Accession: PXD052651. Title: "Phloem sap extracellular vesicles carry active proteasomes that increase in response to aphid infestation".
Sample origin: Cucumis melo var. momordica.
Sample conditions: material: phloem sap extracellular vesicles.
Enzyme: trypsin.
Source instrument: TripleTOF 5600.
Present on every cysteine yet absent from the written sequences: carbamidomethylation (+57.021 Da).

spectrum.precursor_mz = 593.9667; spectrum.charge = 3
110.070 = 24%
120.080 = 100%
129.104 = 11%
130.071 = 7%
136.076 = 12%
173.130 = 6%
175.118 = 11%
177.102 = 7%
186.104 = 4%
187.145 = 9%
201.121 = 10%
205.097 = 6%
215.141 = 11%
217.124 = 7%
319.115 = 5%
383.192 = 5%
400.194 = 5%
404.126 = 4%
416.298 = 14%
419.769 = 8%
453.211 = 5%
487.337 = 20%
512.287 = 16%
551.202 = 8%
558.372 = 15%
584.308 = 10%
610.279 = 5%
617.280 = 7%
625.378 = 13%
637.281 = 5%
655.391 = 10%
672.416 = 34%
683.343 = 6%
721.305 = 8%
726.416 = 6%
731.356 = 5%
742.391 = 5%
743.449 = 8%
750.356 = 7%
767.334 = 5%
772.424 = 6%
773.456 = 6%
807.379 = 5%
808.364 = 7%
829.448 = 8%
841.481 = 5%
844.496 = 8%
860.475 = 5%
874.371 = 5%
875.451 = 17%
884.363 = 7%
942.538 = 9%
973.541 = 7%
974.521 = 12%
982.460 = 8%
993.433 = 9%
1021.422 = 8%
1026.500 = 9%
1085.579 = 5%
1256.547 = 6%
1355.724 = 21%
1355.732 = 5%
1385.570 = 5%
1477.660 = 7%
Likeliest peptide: GAHEGQGLGNSFLSHIR (prob. 0.90)
Modifications: none
Mass error: -1.7 ppm
Intensity explained: 30%
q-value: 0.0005
Protein's organism: Cucumis melo
Stretches of unproven order: G1-G7, N10-F12, S14-I16
Marked peaks: imm H 110.070; imm F 120.080; y1 175.118; y4 512.287; y5 625.378; b7 637.281; b8 750.356; b9 807.379; y7-H2O 841.481; y8 973.541